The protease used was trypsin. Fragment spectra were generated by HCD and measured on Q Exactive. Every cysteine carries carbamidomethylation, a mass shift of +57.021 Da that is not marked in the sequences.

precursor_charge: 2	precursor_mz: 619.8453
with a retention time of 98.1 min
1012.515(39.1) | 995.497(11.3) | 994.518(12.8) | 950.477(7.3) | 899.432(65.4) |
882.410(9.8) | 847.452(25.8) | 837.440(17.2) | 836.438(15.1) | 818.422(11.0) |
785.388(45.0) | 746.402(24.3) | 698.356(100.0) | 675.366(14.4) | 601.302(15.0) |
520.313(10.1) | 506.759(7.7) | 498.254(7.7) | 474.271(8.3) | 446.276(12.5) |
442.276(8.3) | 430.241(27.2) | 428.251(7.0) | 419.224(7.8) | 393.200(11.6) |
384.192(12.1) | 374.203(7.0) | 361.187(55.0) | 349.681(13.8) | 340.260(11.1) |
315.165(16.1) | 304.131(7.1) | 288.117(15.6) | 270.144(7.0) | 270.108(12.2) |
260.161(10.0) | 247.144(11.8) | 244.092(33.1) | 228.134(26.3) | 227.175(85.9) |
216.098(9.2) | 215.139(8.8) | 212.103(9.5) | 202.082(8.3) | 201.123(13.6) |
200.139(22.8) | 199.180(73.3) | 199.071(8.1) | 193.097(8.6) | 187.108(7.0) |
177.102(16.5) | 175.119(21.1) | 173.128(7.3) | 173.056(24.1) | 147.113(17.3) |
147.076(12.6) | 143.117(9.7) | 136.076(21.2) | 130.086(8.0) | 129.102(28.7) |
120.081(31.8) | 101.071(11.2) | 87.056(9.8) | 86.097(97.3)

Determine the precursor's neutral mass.
The expression (m/z − 1.00728) × 2 evaluates to 1237.676 Da.

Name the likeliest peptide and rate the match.
- LLLNSPGNPTGR [0.99]

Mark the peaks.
{"imm. L/I": 86.097, "imm. N": 87.056, "y1": 175.119, "a2": 199.180, "int. LN-CO": 200.139, "int. NS": 202.082, "int. NP": 212.103, "b2": 227.175, "int. LN": 228.134, "int. LNS": 315.165, "b3": 340.260, "y7^2+": 349.681, "y8-H2O^2+": 384.192, "y8^2+": 393.200, "int. LLNS": 428.251, "y4": 430.241, "y10-NH3^2+": 498.254, "y10^2+": 506.759, "y6": 601.302, "y7": 698.356, "y8": 785.388, "y9-NH3": 882.410, "y9": 899.432, "y10-NH3": 995.497, "y10": 1012.515}